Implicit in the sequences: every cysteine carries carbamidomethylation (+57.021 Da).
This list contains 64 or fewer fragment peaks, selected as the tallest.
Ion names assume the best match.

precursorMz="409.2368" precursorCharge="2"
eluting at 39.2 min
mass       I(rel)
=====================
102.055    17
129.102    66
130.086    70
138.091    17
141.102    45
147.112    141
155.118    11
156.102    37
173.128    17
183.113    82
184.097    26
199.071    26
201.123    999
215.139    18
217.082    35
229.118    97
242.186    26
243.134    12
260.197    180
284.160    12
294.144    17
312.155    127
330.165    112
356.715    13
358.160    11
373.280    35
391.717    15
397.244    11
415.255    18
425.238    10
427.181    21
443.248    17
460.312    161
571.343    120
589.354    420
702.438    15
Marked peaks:
m/z 201.123: a(2)
m/z 589.354: y(5)
m/z 260.197: y(2)
m/z 460.312: y(4)
m/z 147.112: y(1)
m/z 571.343: y(5)-18
m/z 330.165: a(3)
m/z 229.118: b(2)
m/z 130.086: y(1)-17
m/z 129.102: y(1)-18
m/z 217.082: ES internal
m/z 373.280: y(3)
m/z 242.186: y(2)-18
m/z 199.071: ES-18 internal
m/z 427.181: b(4)-18
m/z 215.139: LE-28 internal
m/z 443.248: LESI internal
m/z 102.055: imm(E)
m/z 702.438: y(6)
m/z 243.134: LE internal
m/z 358.160: b(3)
First choice: DLESIIK
Certainty: high, 99%
Could also be: -
Mods: none; Formula: C36H64N8O13; Calculated mass: 816.4593 Da; Share of listed intensity explained: 85%; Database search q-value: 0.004; Source protein: Nebulette (NEBL, O76041); Protein positions: 452-458; Taxon: Homo sapiens; Measured neutral mass: 816.459 Da; Order not fixed by the main ion series: none

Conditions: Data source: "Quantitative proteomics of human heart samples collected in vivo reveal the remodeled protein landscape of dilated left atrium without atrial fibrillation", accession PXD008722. Sample organism: Homo sapiens. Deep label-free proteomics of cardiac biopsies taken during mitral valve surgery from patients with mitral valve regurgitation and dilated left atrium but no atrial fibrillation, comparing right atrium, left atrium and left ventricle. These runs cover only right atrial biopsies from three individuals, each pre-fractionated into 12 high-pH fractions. Recorded for this sample: material: right atrium biopsy; clinical group: mitral valve regurgitation; fraction: 2. The protease used was trypsin. Fragment spectra were generated by HCD and measured on Q Exactive.